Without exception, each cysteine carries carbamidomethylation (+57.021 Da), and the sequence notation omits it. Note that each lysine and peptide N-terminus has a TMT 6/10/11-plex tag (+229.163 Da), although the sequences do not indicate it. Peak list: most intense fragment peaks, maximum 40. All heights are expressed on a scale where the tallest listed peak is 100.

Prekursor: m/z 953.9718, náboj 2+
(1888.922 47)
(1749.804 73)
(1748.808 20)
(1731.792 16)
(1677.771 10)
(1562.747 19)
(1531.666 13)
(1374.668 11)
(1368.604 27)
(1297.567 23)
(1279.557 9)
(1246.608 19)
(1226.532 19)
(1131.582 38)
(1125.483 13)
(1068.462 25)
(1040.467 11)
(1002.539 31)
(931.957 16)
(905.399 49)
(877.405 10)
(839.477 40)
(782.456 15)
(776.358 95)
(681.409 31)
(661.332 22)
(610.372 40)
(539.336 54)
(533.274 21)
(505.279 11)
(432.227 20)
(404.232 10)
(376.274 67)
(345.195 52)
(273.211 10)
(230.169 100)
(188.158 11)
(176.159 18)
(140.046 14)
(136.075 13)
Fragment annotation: y1 at 376.274, y2 at 539.336, y3 at 610.372, y4 at 681.409, y5 at 782.456, y6 at 839.477, y7 at 1002.539, y8 at 1131.582, y9 at 1246.608, y10 at 1374.668, y12 at 1562.747, b1 at 345.195, b2 at 432.227, b3 at 533.274, b4 at 661.332, b5 at 776.358, b6 at 905.399, b7 at 1068.462, b8 at 1125.483, b9 at 1226.532, b10 at 1297.567, b11 at 1368.604, b12 at 1531.666, b10-H2O at 1279.557, a2 at 404.232, a3 at 505.279, a6 at 877.405, a7 at 1040.467, immonium Y at 136.075, whole tag at 230.169
Best match: DSTQDEYGTAAYK
Posterior probability: 0.99
Could also be: n/a
Theoretical neutral mass: 1905.9362 Da | Error: -3.7 ppm | Explained intensity: 79%

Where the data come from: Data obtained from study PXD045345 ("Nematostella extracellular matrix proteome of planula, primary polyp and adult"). The sample was prepared from Nematostella vectensis. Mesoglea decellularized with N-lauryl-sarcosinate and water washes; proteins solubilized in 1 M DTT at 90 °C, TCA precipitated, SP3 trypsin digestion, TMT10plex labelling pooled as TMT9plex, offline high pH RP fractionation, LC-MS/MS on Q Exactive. Recorded for this sample: material: decellularized mesoglea (extracellular matrix). Peptides were generated by digestion with trypsin. The instrument used was Q Exactive.